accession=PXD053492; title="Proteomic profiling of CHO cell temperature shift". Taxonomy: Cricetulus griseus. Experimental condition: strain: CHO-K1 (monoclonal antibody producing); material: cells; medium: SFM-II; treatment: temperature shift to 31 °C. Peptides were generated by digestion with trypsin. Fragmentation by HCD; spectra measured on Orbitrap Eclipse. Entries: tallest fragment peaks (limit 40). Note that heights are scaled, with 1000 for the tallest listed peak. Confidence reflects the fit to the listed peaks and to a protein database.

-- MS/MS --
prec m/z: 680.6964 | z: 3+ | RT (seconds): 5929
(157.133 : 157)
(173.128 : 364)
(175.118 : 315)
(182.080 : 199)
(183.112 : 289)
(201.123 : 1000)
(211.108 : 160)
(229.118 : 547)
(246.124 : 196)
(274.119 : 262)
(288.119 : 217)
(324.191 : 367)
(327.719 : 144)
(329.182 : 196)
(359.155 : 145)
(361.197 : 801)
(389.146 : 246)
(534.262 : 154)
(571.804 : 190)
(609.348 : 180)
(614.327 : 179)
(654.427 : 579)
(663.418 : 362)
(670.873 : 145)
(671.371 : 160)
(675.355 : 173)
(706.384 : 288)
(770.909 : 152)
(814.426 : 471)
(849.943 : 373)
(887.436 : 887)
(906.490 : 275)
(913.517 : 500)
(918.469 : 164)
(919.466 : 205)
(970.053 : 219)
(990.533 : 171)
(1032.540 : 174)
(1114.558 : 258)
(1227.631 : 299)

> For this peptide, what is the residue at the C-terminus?
The residue is arginine (R).

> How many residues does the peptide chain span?
18 amino acid residues.

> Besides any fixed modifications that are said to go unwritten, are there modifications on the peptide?
No modifications to list.

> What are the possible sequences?
1. EVLASEAILNIPDKADWR: secure, 99%

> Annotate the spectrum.
175.118: y1, 201.123: a2, 211.108: b2-H2O, 229.118: b2, 288.119: ASE internal, 324.191: b3-H2O, 329.182: y5-H2O++, 359.155: ASEA internal, 361.197: y2, 614.327: y10++, 670.873: y11++, 671.371: y11++ 13C, 675.355: y5, 706.384: y12++, 770.909: y13++, 814.426: y14++, 849.943: y15++, 887.436: y7, 906.490: y16++, 1114.558: y9, 1227.631: y10

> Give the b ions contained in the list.
b2.